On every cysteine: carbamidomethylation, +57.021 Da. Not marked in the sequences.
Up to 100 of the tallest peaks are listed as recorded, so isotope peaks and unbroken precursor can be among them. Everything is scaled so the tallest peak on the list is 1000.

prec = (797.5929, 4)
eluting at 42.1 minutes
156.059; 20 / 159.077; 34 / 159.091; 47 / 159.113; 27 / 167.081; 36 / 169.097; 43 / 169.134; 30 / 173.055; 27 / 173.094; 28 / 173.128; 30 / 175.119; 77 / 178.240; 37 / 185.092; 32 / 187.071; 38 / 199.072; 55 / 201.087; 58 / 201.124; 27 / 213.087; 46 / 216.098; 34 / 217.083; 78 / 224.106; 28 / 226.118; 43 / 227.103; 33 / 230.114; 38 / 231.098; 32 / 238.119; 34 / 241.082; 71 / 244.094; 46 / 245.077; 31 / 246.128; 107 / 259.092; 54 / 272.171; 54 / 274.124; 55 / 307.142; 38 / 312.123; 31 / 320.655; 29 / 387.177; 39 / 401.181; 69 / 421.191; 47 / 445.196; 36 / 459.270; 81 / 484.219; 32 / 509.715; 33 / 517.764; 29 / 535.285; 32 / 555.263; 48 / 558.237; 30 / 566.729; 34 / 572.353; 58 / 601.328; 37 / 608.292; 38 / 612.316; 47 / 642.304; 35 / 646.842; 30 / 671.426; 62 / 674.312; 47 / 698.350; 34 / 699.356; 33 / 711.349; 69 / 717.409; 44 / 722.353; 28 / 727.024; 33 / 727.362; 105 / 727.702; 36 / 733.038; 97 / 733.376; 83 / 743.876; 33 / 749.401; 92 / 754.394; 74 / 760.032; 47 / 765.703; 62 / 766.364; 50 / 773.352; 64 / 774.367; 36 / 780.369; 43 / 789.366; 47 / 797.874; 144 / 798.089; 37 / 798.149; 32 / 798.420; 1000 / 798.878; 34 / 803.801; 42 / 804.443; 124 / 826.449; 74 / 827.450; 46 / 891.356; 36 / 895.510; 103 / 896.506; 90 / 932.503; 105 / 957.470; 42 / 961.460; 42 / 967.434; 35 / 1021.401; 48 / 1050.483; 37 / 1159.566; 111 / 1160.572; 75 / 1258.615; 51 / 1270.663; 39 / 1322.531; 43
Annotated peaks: 175.119 (y1), 459.270 (y4), 572.353 (y5), 671.426 (y6), 1159.566 (y10), 1258.615 (y11), 698.350 (y12++), 401.181 (b3), 773.352 (b6), 387.177 (b6++), 566.729 (b9++), 803.801 (b13++), 320.655 (b5-H2O++), 1160.572 (y10 M+1)
Assignment: REDKEDEDDEDDDVSHVDEEDVLGVQR
ID confidence: high
Molecular formula: C126H195N37O60
Precursor mass error: +2.5 ppm
Share of listed intensity explained: 14%
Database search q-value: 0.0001
Protein's organism: Mus musculus
Observed mass: 3186.342 Da

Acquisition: The sample comes from Mus musculus. Mice were injected in the cortex or striatum with mouse alpha-synuclein preformed fibrils (PFFs) or monomeric alpha-synuclein as control to model early synucleinopathy. Phosphoproteomics of sensorimotor cortex homogenates 3 months post-injection compares PFF- versus monomer-injected animals for each injection site. Conditions of this sample: strain: C57; material: sensorimotor cortex homogenate; treatment: alpha-synuclein preformed fibrils; time: 3 months post-injection; extract: phosphopeptide enrichment (PolyMAC). The sample was digested using trypsin. Instrument used: Orbitrap Fusion Lumos. Fragmentation used: HCD.